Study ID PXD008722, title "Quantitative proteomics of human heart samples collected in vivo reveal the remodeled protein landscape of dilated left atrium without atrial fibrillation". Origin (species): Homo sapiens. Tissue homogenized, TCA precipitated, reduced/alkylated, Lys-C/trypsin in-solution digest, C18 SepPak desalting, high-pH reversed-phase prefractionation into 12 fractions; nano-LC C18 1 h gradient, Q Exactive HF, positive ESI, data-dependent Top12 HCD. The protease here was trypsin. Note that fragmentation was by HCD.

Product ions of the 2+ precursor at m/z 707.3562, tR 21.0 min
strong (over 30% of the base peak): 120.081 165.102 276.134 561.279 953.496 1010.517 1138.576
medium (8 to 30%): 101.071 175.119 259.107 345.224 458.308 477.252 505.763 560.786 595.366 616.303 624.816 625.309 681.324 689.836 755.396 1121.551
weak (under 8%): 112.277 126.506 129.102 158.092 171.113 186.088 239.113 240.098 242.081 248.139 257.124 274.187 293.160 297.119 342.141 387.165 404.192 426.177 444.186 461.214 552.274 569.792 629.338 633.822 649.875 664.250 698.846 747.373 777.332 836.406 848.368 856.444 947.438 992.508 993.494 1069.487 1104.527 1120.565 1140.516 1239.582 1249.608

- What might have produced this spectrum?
  FQQGPTC[Carbamidomethyl]HLAVR
How sure: 99%

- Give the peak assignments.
  y9+ = 1010.517, immonium F = 120.081, y10+ = 1138.576, b2+ = 276.134, y8+ = 953.496, y10-NH3++ = 561.279, y10-H2O++ = 560.786, y11-NH3++ = 625.309, y10-NH3+ = 1121.551, y1+ = 175.119, y3+ = 345.224, b2-NH3+ = 259.107, y5+ = 595.366, y9++ = 505.763, y6+ = 755.396, y11-H2O++ = 624.816, y4+ = 458.308, y8++ = 477.252, immonium Q = 101.071, b3+ = 404.192, y2+ = 274.187, y7+ = 856.444, y10++ = 569.792, y10-H2O+ = 1120.565, QQ internal = 257.124, y9-NH3+ = 993.494, b3-NH3+ = 387.165, y11-NH3+ = 1249.608, a2+ = 248.139, b4+ = 461.214, b9+ = 1069.487, parent-NH3++ = 698.846, b10+ = 1140.516, QG internal = 186.088, b11+ = 1239.582, AV internal = 171.113, b4-NH3+ = 444.186, y1-NH3+ = 158.092, y11++ = 633.822, y9-H2O+ = 992.508